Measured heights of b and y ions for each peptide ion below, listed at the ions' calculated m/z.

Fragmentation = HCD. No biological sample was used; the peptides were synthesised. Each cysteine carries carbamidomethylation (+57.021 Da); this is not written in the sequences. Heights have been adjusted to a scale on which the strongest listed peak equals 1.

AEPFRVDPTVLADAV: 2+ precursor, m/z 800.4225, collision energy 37
-----
118.086 ... 0.13 y1
189.123 ... 0.26 y2
201.087 ... 0.30 b2
298.140 ... 0.01 b3
304.150 ... 0.05 y3
375.187 ... 0.02 y4
408.206 ... 0.01 b7++
445.208 ... 0.01 b4
488.271 ... 0.02 y5
507.256 ... 0.08 b9++
556.790 ... 0.09 b10++
601.309 ... 0.11 b5
613.332 ... 0.02 b11++
700.378 ... 0.06 b6
700.383 ... 0.06 y13++
785.440 ... 0.04 y8
815.405 ... 1.00 b7
1013.505 ... 0.47 b9
1112.573 ... 0.66 b10
1225.658 ... 0.12 b11
1296.695 ... 0.04 b12
1399.758 ... 0.03 y13
1411.722 ... 0.09 b13
-----

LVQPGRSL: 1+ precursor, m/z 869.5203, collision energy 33
-----
213.160 ... 0.05 b2
341.218 ... 0.08 b3
375.235 ... 0.04 y3
432.257 ... 0.03 y4
529.309 ... 0.34 y5
651.394 ... 0.26 b6
657.368 ... 0.07 y6
738.426 ... 0.12 b7
756.436 ... 1.00 y7
-----

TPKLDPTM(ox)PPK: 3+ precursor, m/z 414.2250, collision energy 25
-----
147.113 ... 0.08 y1
171.113 ... 0.13 y3++
199.108 ... 0.09 b2
244.166 ... 0.21 y2
244.631 ... 0.03 y4++
278.160 ... 0.30 b5++
326.687 ... 0.13 b6++
341.218 ... 1.00 y3
343.681 ... 0.45 y6++
377.211 ... 0.08 b7++
440.287 ... 0.07 b4
450.728 ... 0.03 b8++
488.254 ... 0.48 y4
499.255 ... 0.01 b9++
521.784 ... 0.09 y9++
547.781 ... 0.01 b10++
555.314 ... 0.52 b5
570.310 ... 0.44 y10++
589.301 ... 0.19 y5
652.366 ... 0.08 b6
686.354 ... 0.35 y6
753.414 ... 0.07 b7
801.381 ... 0.04 y7
900.450 ... 0.01 b8
914.465 ... 0.07 y8
-----

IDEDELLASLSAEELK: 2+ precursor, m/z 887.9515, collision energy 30
-----
147.113 ... 0.11 y1
229.118 ... 0.21 b2
260.197 ... 0.07 y2
358.161 ... 0.24 b3
389.239 ... 0.10 y3
473.188 ... 0.15 b4
518.282 ... 0.08 y4
589.319 ... 0.10 y5
602.230 ... 0.37 b5
676.351 ... 0.24 y6
715.314 ... 0.28 b6
789.435 ... 0.20 y7
828.399 ... 0.06 b7
876.467 ... 0.77 y8
947.504 ... 1.00 y9
1060.589 ... 0.82 y10
1173.672 ... 0.28 y11
1302.715 ... 0.14 y12
1417.742 ... 0.12 y13
-----

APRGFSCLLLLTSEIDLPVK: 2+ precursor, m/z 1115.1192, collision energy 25
-----
147.113 ... 0.03 y1
343.234 ... 0.35 y3
456.318 ... 0.32 y4
558.305 ... 0.04 b10++
571.345 ... 0.04 y5
684.429 ... 0.03 y6
887.464 ... 0.15 b16++
944.006 ... 0.04 b17++
1001.551 ... 0.04 y9
1002.519 ... 0.03 b9
1031.074 ... 0.06 y18++
1042.066 ... 0.05 b19++
1114.635 ... 1.00 y10
1115.603 ... 0.17 b10
1228.687 ... 0.12 b11
1329.735 ... 0.04 b12
1545.809 ... 0.07 b14
1658.893 ... 0.03 b15
1773.920 ... 0.33 b16
1887.004 ... 0.27 b17
-----

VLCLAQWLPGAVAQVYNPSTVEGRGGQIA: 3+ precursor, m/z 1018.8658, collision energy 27
-----
203.139 ... 0.06 y2
373.190 ... 0.19 b3
557.312 ... 0.09 b5
586.307 ... 0.34 y12++
643.328 ... 0.06 y13++
658.363 ... 0.19 y7
685.370 ... 0.22 b6
787.406 ... 0.48 y8
871.449 ... 0.37 b7
886.474 ... 0.08 y9
984.534 ... 0.80 b8
987.506 ... 0.20 y20++
987.522 ... 0.20 y10
1036.032 ... 0.58 y21++
1074.554 ... 0.07 y11
1171.607 ... 1.00 y12
1209.645 ... 0.14 b11
1285.650 ... 0.38 y13
1308.713 ... 0.08 b12
1448.713 ... 0.30 y14
-----

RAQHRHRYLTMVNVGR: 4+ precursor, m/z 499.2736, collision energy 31
-----
175.119 ... 0.22 y1
232.140 ... 0.06 y2
314.846 ... 0.04 b7+++
325.186 ... 0.03 b5++
331.209 ... 0.07 y3
338.184 ... 0.02 y6++
406.895 ... 0.02 b9+++
440.578 ... 0.03 b10+++
445.250 ... 0.28 y8++
445.252 ... 0.28 y4
484.258 ... 0.10 b11+++
493.263 ... 1.00 b4
501.277 ... 0.03 y12+++
517.281 ... 0.09 b12+++
544.320 ... 0.12 y5
555.295 ... 0.18 b13+++
588.318 ... 0.03 b14+++
607.325 ... 0.10 b15+++
613.329 ... 0.19 y15+++
673.362 ... 0.08 y11++
675.361 ... 0.07 y6
776.408 ... 0.03 y7
832.439 ... 0.03 b13++
-----

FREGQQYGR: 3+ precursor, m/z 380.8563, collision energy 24
-----
175.119 ... 0.09 y1
198.106 ... 0.06 y3++
232.140 ... 0.56 y2
245.624 ... 0.04 b4++
262.135 ... 0.04 y4++
304.177 ... 0.12 b2
309.653 ... 0.30 b5++
373.683 ... 0.12 b6++
395.204 ... 1.00 y3
433.219 ... 0.09 b3
490.241 ... 0.22 b4
497.247 ... 0.06 y8++
523.262 ... 0.45 y4
618.299 ... 0.33 b5
746.358 ... 0.11 b6
-----

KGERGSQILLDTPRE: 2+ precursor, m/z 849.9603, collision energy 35
-----
148.060 ... 0.01 y1
186.124 ... 0.01 b2
304.162 ... 0.03 y2
315.166 ... 0.02 b3
372.193 ... 0.02 b7++
401.214 ... 0.17 y3
428.735 ... 0.04 b8++
471.267 ... 0.11 b4
485.277 ... 0.02 b9++
502.262 ... 1.00 y4
528.289 ... 0.01 b5
541.819 ... 0.02 b10++
599.333 ... 0.04 b11++
615.321 ... 0.02 b6
617.289 ... 0.05 y5
649.857 ... 0.01 b12++
692.881 ... 0.10 y12++
730.373 ... 0.05 y6
743.379 ... 0.03 b7
757.402 ... 0.02 y13++
776.434 ... 0.08 b14++
843.457 ... 0.06 y7
856.464 ... 0.05 b8
956.541 ... 0.03 y8
969.548 ... 0.06 b9
1082.632 ... 0.04 b10
1084.600 ... 0.02 y9
1171.632 ... 0.02 y10
1197.659 ... 0.49 b11
1228.653 ... 0.07 y11
1298.706 ... 0.02 b12
-----

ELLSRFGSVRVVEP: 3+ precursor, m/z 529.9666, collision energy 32
-----
116.071 ... 0.82 y1
243.134 ... 0.08 b2
245.113 ... 0.01 y2
573.325 ... 0.07 y10++
599.351 ... 0.03 y5
616.841 ... 0.51 y11++
622.859 ... 0.03 b11++
672.393 ... 0.12 b12++
673.383 ... 1.00 y12++
698.420 ... 0.02 y6
729.925 ... 0.11 y13++
736.915 ... 0.43 b13++
785.452 ... 0.04 y7
842.473 ... 0.02 y8
989.541 ... 0.02 y9
-----

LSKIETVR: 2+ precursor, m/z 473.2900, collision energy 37
-----
175.119 ... 0.19 y1
201.123 ... 0.08 b2
274.187 ... 0.04 y2
309.184 ... 0.01 y5++
329.218 ... 0.06 b3
373.232 ... 0.14 y6++
375.235 ... 0.21 y3
416.748 ... 0.11 y7++
442.302 ... 0.04 b4
504.278 ... 0.65 y4
571.345 ... 0.01 b5
617.362 ... 1.00 y5
672.393 ... 0.01 b6
745.457 ... 0.20 y6
832.489 ... 0.23 y7
-----

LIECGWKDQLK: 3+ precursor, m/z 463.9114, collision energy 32
-----
147.113 ... 0.85 y1
227.175 ... 0.43 b2
260.197 ... 0.64 y2
388.255 ... 0.17 y3
437.743 ... 0.06 y7++
503.282 ... 0.43 y4
517.758 ... 0.75 y8++
573.270 ... 1.00 b5
582.279 ... 1.00 y9++
631.377 ... 0.31 y5
638.821 ... 0.67 y10++
817.457 ... 0.16 y6
874.478 ... 0.55 y7
1034.509 ... 0.29 y8
-----